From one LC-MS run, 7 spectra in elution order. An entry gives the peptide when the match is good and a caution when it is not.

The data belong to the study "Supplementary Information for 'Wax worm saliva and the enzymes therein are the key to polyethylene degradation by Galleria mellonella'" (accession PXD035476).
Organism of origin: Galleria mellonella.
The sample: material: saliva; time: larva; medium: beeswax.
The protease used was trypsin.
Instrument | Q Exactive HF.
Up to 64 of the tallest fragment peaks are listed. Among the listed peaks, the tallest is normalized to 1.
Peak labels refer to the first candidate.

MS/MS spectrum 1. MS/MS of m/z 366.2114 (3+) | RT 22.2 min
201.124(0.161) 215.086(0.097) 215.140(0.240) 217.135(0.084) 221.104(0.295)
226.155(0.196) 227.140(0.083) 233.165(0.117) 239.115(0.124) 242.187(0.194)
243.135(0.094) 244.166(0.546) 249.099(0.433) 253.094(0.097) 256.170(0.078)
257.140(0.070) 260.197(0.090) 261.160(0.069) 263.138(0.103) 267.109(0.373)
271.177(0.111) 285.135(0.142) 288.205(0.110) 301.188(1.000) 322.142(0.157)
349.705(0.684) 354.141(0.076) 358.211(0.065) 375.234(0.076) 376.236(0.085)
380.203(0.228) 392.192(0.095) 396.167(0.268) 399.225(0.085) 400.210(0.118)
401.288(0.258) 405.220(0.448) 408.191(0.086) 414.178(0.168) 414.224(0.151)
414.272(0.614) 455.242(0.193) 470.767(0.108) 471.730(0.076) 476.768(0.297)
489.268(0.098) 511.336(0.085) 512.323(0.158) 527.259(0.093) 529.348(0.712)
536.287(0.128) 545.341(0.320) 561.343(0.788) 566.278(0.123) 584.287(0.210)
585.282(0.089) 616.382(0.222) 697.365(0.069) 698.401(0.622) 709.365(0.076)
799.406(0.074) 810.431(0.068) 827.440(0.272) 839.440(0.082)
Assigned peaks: 244.166 [y2] | 301.188 [y3] | 414.272 [y4] | 561.343 [y5] | 698.401 [y6] | 349.705 [y6²⁺] | 827.440 [y7] | 414.224 [y7²⁺] | 470.767 [y8²⁺] | 399.225 [b3] | 536.287 [b4] | 226.155 [y2-H2O] | 227.140 [y2-NH3] | 405.220 [y7-H2O²⁺] | 242.187 [a2] | 215.140 [int(IE-CO)] | 233.165 [int(FL-CO)] | 239.115 [int(EH-CO)] | 243.135 [int(IE)] | 249.099 [int(EH-H2O)] | 257.140 [int(HF-CO)] | 261.160 [int(FL)] | 267.109 [int(EH)] | 285.135 [int(HF)] | 396.167 [int(EHF-H2O)] | 414.178 [int(EHF)] | 455.242 [int(HFLG)] | 527.259 [int(IEHF)]
Candidates:
1) [+57.0215]-VIEHFLGPK (85%)
2) something unlisted (15%)
Monoisotopic mass: 1095.6077 Da
Source protein: Apolipophorin isoform X1 (LOC113521068, A0A6J1X726)
Protein positions: 670-678
Order taken from the database: P8-K9

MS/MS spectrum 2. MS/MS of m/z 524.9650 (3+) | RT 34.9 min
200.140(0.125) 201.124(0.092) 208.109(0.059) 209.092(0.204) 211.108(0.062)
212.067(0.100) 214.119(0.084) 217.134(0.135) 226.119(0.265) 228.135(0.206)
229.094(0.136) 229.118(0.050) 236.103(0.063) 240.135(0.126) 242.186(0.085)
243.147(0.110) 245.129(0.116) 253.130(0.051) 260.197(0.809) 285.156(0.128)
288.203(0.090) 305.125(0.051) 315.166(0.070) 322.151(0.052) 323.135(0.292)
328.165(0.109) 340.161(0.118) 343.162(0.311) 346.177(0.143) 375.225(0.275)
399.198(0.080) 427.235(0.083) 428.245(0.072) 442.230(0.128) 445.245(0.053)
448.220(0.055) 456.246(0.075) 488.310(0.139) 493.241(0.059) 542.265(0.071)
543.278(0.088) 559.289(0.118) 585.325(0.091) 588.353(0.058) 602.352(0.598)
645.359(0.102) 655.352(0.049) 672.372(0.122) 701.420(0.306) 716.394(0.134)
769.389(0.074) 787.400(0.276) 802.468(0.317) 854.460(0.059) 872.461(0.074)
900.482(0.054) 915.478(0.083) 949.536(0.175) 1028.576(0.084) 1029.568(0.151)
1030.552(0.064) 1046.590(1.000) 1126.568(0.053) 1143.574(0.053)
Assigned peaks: 260.197 [y2] | 375.225 [y3] | 488.310 [y4] | 602.352 [y5] | 701.420 [y6] | 802.468 [y7] | 949.536 [y8] | 1046.590 [y9] | 285.156 [b2] | 399.198 [b3] | 872.461 [b7] | 242.186 [y2-H2O] | 585.325 [y5-NH3] | 1028.576 [y9-H2O] | 1029.568 [y9-NH3] | 854.460 [b7-H2O] | 200.140 [int(NI-CO)] | 201.124 [int(TV)] | 214.119 [int(VN)] | 217.134 [int(PF-CO)] | 228.135 [int(NI)] | 229.094 [int(NN)] | 229.118 [int(ID)] | 243.147 [int(NK)] | 245.129 [int(PF)] | 315.166 [int(TVN)] | 328.165 [int(PFT-H2O)] | 343.162 [int(NID)] | 346.177 [int(PFT)] | 442.230 [int(VNID)] | 445.245 [int(PFTV)] | 456.246 [int(NIDI)] | 559.289 [int(PFTVN)] | 672.372 [int(PFTVNI)]
Candidates:
1) [+57.0215]-LNNKPFTVNIDIK (50%)
2) LNNK[+57.0215]PFTVNIDIK (20%)
3) something unlisted (30%)

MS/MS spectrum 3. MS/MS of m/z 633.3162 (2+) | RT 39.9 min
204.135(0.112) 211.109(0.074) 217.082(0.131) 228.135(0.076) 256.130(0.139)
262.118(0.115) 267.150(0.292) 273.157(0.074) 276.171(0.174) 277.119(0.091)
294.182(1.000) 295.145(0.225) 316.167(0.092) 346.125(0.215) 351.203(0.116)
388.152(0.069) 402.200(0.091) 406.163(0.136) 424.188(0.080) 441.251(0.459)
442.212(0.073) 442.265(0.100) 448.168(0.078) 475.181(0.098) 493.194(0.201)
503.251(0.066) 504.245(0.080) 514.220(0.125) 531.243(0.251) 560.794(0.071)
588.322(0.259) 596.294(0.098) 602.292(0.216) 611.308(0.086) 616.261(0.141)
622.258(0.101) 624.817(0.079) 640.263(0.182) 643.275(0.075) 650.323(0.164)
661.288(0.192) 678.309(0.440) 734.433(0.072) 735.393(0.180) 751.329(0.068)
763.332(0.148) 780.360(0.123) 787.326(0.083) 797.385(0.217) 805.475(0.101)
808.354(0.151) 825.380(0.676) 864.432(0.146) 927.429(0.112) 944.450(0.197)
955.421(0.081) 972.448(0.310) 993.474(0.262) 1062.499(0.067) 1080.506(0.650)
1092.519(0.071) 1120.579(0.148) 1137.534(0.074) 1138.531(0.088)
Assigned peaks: 294.182 [y2] | 441.251 [y3] | 588.322 [y4] | 735.393 [y5] | 864.432 [y6] | 993.474 [y7] | 1080.506 [y8] | 273.157 [b2] | 402.200 [b3] | 531.243 [b4] | 678.309 [b5] | 825.380 [b6] | 972.448 [b7] | 276.171 [y2-H2O] | 1062.499 [y8-H2O] | 256.130 [b2-NH3] | 514.220 [b4-NH3] | 661.288 [b5-NH3] | 808.354 [b6-NH3] | 955.421 [b7-NH3] | 503.251 [a4] | 797.385 [a6] | 944.450 [a7] | 217.082 [int(SE)] | 267.150 [int(FF-CO)] | 277.119 [int(EF)] | 295.145 [int(FF)] | 346.125 [int(SEE)] | 388.152 [int(EEF-H2O)] | 406.163 [int(EEF)] | 424.188 [int(EFF)] | 442.212 [int(FFF)] | 493.194 [int(SEEF)]
Candidates:
1) [+57.0215]-KSEEFFFFK (60%)
2) K[+57.0215]SEEFFFFK (15%)
3) something unlisted (25%)

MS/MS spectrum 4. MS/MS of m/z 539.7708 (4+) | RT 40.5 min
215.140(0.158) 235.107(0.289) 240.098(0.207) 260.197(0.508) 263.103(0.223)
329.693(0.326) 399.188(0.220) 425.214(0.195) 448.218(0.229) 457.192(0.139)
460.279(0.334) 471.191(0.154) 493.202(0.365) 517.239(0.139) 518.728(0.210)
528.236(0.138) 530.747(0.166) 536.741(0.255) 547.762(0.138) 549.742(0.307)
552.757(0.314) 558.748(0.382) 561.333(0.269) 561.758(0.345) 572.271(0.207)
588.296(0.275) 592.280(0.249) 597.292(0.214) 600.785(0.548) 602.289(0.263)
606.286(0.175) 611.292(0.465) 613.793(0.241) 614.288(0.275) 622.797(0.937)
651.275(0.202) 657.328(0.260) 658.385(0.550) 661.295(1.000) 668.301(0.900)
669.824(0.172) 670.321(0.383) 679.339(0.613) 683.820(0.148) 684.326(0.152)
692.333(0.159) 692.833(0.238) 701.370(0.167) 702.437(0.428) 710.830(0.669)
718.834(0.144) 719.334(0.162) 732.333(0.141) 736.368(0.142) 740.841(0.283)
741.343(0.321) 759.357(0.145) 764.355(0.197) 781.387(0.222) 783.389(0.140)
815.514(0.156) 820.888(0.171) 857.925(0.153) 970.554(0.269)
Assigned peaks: none made
Candidates: unassigned

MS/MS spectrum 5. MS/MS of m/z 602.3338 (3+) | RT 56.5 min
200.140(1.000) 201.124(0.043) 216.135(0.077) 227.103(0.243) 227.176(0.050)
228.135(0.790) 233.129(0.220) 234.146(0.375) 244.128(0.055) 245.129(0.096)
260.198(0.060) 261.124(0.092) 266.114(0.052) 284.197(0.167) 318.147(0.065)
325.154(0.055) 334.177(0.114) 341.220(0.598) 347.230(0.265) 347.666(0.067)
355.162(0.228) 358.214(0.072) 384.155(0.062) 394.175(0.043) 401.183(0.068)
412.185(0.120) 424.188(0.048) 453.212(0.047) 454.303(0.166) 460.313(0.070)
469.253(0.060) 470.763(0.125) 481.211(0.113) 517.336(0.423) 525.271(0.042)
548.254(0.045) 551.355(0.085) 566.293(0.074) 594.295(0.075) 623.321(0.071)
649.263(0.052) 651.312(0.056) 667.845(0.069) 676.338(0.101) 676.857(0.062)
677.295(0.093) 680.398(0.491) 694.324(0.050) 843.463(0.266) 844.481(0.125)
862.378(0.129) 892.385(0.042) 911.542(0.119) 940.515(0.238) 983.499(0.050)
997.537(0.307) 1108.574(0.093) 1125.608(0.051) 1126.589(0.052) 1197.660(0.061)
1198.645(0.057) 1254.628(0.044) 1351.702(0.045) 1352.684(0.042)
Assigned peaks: 234.146 [y2] | 347.230 [y3] | 460.313 [y4] | 517.336 [y5] | 843.463 [y7] | 940.515 [y8] | 470.763 [y8²⁺] | 997.537 [y9] | 1254.628 [y11] | 1351.702 [y12] | 228.135 [b2] | 341.220 [b3] | 454.303 [b4] | 551.355 [b5] | 680.398 [b6] | 1125.608 [b10] | 216.135 [y2-H2O] | 1108.574 [b10-NH3] | 200.140 [a2] | 201.124 [int(LS)] | 227.103 [int(PE)] | 227.176 [int(LI)] | 233.129 [int(PY-CO)] | 261.124 [int(PY)] | 284.197 [int(GIL)] | 318.147 [int(GPY)] | 334.177 [int(YGI)] | 355.162 [int(PEQ)] | 384.155 [int(YYG)] | 412.185 [int(PEQG)] | 424.188 [int(PYY)] | 481.211 [int(GPYY)] | 594.295 [int(PYYGI)]
Candidates:
1) [+57.0215]-GLIIPEQGPYYGILSK (75%)
2) something unlisted (25%)

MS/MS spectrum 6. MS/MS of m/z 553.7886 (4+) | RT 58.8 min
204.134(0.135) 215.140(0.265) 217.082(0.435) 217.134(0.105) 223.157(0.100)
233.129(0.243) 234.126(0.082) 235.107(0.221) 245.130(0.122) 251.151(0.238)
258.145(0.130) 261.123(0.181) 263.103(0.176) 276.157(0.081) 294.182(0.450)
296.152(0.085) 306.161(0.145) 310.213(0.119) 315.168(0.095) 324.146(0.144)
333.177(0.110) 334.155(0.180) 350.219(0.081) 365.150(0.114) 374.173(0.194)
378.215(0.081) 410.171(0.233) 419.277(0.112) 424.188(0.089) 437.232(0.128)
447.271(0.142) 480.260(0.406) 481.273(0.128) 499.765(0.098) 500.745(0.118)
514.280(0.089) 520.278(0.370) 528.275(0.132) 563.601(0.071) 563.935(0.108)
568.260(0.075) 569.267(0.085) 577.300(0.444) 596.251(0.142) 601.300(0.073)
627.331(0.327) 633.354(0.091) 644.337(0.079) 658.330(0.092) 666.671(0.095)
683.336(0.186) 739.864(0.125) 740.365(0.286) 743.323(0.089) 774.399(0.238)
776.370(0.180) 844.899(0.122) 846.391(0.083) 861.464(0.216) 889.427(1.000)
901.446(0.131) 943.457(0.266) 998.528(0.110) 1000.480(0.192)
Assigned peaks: 204.134 [y1] | 333.177 [y2] | 577.300 [y4] | 740.365 [y5] | 1000.480 [y7] | 500.745 [y7²⁺] | 569.267 [y8²⁺] | 683.336 [y10²⁺] | 776.370 [y11²⁺] | 844.899 [y12²⁺] | 563.601 [y12³⁺] | 901.446 [y13²⁺] | 601.300 [y13³⁺] | 666.671 [y15³⁺] | 215.140 [b2] | 627.331 [b15³⁺] | 315.168 [y2-H2O] | 294.182 [b3-H2O] | 310.213 [int(IPV)] | 350.219 [int(VLH)] | 374.173 [int(PFE)] | 424.188 [int(PYY)] | 437.232 [int(LHW)] | 447.271 [int(PVLH)] | 633.354 [int(PVLHW)] | 563.935 [y12³⁺ iso1]
Candidates:
1) TIPVLHWIDHPYYPFEK[+57.0215] (50%)
2) TIPVLHWIDHPYYPFE[+57.0215]K (20%)
3) something unlisted (30%)

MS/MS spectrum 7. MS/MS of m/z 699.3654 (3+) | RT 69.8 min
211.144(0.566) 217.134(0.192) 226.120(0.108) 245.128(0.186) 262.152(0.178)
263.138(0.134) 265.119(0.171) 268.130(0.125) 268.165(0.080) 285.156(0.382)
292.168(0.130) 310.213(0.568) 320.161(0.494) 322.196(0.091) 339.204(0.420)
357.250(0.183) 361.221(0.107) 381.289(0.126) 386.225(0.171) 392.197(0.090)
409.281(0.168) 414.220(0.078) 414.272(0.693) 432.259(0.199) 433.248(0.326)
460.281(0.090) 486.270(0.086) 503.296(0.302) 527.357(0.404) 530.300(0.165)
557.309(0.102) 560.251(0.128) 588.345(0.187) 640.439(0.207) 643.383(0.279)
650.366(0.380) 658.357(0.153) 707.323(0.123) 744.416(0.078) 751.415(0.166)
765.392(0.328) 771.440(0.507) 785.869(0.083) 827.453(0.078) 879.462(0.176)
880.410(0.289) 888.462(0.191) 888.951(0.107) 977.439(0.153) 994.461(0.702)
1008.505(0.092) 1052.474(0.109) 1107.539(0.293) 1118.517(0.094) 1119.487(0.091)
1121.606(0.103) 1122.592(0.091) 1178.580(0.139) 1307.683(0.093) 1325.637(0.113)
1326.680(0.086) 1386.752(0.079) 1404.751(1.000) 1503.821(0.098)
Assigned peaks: 262.152 [y2] | 361.221 [y3] | 432.259 [y4] | 503.296 [y5] | 650.366 [y6] | 765.392 [y7] | 880.410 [y8] | 994.461 [y9] | 1107.539 [y10] | 1178.580 [y11] | 1325.637 [y12] | 320.161 [b2] | 433.248 [b3] | 530.300 [b4] | 643.383 [b5] | 771.440 [b6] | 245.128 [y2-NH3] | 486.270 [y5-NH3] | 977.439 [y9-NH3] | 292.168 [a2] | 339.204 [int(PLQ)] | 557.309 [int(PLQFA)]
Candidates:
1) [+57.0215]-VYIPLQFALNDDFAAVSR (75%)
2) something unlisted (25%)